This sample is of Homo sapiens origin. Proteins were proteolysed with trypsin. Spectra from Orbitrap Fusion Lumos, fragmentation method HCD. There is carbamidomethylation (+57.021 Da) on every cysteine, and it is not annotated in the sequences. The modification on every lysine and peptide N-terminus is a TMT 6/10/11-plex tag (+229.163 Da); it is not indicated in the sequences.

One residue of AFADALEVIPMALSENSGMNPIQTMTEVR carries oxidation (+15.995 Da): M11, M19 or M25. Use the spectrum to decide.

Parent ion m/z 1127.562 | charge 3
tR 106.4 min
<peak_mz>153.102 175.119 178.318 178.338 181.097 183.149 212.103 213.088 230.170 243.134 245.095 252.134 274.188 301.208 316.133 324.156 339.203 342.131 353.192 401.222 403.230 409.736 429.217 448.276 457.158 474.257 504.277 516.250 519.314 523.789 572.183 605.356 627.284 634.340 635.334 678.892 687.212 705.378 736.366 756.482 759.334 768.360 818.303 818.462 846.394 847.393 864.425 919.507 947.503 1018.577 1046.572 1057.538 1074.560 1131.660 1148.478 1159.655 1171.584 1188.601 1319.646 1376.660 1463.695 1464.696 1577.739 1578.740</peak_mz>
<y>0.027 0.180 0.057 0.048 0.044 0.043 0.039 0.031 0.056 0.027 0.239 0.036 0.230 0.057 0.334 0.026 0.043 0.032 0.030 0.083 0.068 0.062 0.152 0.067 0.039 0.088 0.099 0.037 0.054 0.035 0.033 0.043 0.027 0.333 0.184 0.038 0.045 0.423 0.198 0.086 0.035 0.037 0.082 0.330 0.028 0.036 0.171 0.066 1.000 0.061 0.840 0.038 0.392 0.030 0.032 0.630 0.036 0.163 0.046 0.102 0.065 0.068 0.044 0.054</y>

On the basis of y11 at 1319.646, y12 at 1376.660 and y13 at 1463.695, the site that fits is M11, not M19. Localization to M11 is in line with y6 at 736.366, y7 at 864.425 and y9 at 1074.560; localization to M25 is not. The site of modification is M11; the peptide is AFADALEVIPM[+15.9949]ALSENSGMNPIQTMTEVR.

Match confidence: very strong, 99%
Labelled peaks: b7 at 947.50 | b8 at 1046.57 | b9 at 1159.66 | b5 at 705.38 | y9 at 1074.56 | internal-PM[+15.9949]A at 316.13 | b4 at 634.34 | b6 at 818.46 | internal-PM[+15.9949] at 245.10 | y2 at 274.19 | y6 at 736.37 | y1 at 175.12 | y7 at 864.43 | y10 at 1188.60 | internal-IPM[+15.9949]A at 429.22 | y12 at 1376.66 | y4 at 504.28 | y3 at 403.23 | y13+i at 1464.70 | b2 at 448.28 | a7 at 919.51 | y13 at 1463.70 | a8 at 1018.58 | b1 at 301.21 | intact tag at 230.17 | b3 at 519.31 | y14+i at 1578.74 | y11 at 1319.65 | y14 at 1577.74 | internal-PIQ at 339.20 | internal-NP at 212.10 | y9-NH3 at 1057.54 | internal-PM[+15.9949]ALS at 516.25 | y7-NH3 at 847.39 | y10-NH3 at 1171.58 | a9 at 1131.66 | internal-LE at 243.13